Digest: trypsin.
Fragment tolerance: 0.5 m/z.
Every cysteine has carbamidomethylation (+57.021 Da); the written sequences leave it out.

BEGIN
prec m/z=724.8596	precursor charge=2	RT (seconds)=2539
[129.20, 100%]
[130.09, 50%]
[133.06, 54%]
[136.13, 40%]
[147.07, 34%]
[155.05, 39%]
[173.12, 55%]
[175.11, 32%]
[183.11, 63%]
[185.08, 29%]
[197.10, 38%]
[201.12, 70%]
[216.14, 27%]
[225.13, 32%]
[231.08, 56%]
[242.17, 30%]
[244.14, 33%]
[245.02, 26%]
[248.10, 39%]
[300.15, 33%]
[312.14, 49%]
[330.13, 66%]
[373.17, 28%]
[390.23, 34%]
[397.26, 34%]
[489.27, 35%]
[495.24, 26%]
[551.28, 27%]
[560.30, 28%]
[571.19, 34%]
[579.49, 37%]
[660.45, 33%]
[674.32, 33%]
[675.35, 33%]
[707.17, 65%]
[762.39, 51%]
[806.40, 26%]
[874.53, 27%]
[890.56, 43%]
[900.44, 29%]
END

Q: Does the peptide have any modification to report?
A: No.

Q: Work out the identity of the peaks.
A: 133.06: y1+ +N, 248.10: y2+ +D, 806.40: y7+, 560.30: y10++ +ISL, 660.45: y12++ +AE, 201.12: b2+ +EA, 330.13: b3+ +E, 900.44: b8+, 551.28: y10-H2O++, 183.11: b2-H2O+, 312.14: b3-H2O+, 173.12: a2+

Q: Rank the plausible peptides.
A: EAEISLKESTLDN
Assignment confidence: almost certain, 99%

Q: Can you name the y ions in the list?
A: y1, y2, y7, y10 and y12.

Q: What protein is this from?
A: PC4 and SFRS1-interacting protein (Psip1, Q99JF8), residues 516 to 528.

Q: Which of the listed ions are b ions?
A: b2, b3 and b8.